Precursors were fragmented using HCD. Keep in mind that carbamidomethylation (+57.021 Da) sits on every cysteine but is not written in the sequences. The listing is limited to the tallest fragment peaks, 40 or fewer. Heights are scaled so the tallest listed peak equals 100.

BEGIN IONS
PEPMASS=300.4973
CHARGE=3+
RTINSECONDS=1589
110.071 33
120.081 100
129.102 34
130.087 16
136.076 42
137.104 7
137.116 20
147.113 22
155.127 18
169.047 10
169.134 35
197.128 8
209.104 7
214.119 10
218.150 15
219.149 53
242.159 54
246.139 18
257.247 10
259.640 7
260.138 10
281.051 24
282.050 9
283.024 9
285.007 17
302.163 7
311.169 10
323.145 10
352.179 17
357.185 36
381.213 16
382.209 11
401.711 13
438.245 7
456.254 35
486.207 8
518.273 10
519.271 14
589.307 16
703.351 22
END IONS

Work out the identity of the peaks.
{"y1": 147.113, "y2": 218.150, "y3": 381.213, "y4": 518.273, "y4(2+)": 259.640, "y5": 589.307, "y6": 703.351, "y6(2+)": 352.179, "y7(2+)": 401.711, "b2": 197.128, "b3": 311.169, "b4": 382.209, "b5": 519.271, "b5(2+)": 260.138, "y1-H2O": 129.102, "y1-NH3": 130.087, "a2": 169.134, "internal-NAH": 323.145, "internal-NAHY": 486.207, "immonium H": 110.071, "immonium Y": 136.076}

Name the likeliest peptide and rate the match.
PVNAHYAK, 0.99

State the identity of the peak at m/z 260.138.
m/z 260.138 is identified as b5(2+), representing the first 5 residues (PVNAH), charge 2+.